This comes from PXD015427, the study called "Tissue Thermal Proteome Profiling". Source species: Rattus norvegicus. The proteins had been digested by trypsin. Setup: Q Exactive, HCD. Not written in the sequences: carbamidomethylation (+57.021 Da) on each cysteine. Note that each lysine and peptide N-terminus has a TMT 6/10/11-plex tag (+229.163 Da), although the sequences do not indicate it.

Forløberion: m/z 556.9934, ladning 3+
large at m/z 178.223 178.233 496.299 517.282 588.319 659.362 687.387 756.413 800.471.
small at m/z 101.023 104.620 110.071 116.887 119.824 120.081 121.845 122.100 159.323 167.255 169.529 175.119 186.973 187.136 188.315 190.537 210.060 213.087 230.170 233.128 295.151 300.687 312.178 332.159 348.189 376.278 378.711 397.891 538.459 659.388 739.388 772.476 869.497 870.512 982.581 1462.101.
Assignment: GTEAVIIPYALHR
Reliability: confident
Other possibilities: n/a
Modified residues: only the fixed ones; Molecular formula: C74[13C]4H126N19[15N]O20; Mass error: +1.3 ppm; Intensity explained: 75%; Neutral mass: 1667.958 Da; Stretches of unproven order: G1-E3, A10-L11
Fragment assignments: {"immonium H": 110.071, "y1": 175.119, "cleaved tag": 230.170, "y2-NH3": 295.151, "y2": 312.178, "internal-PYA": 332.159, "internal-YAL": 348.189, "y6(2+)": 378.711, "y4": 496.299, "b3": 517.282, "b4": 588.319, "y5": 659.362, "a5": 659.388, "b5": 687.387, "y6-NH3": 739.388, "y6": 756.413, "a6": 772.476, "b6": 800.471, "y7": 869.497, "y8": 982.581}